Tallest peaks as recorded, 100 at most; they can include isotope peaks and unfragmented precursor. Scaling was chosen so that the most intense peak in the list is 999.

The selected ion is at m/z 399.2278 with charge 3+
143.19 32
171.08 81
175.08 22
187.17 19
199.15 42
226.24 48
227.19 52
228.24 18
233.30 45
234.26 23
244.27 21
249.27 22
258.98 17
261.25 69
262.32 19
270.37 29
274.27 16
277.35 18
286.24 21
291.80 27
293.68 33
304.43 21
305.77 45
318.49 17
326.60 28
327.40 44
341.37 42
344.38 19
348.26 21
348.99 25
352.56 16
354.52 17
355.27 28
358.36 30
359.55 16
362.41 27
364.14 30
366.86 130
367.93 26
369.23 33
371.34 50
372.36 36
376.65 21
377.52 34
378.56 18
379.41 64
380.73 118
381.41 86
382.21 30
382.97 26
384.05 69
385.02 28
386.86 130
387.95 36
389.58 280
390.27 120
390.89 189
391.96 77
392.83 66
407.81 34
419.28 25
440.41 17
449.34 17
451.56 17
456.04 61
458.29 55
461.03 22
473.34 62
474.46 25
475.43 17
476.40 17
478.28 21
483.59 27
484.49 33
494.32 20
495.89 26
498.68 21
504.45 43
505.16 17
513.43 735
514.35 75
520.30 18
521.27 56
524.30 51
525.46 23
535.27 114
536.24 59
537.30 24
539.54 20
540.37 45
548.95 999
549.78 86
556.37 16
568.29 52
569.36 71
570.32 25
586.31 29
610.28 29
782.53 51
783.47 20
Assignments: y5 586.31; y7 +PV 782.53; y9++ +DK 513.43; y10++ +A 548.95; b2 +VA 171.08; b3 +D 286.24; b6 +KPV 610.28; y7 isotope 783.47
Call: VADKPVIDNPK, 99%
Mods: none
Formula: C53H90N14O17
Theoretical neutral mass: 1194.6608 Da
Precursor error: +0.6 ppm
Matched intensity: 33%
Cleavages seen: 5 of 10
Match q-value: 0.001

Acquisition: The study covers Bathymodiolus thermophilus and Bathymodiolus azoricus. The sample: material: gill tissue. Protease for the digest: trypsin. MS2 resolution: low (0.5 m/z tolerance).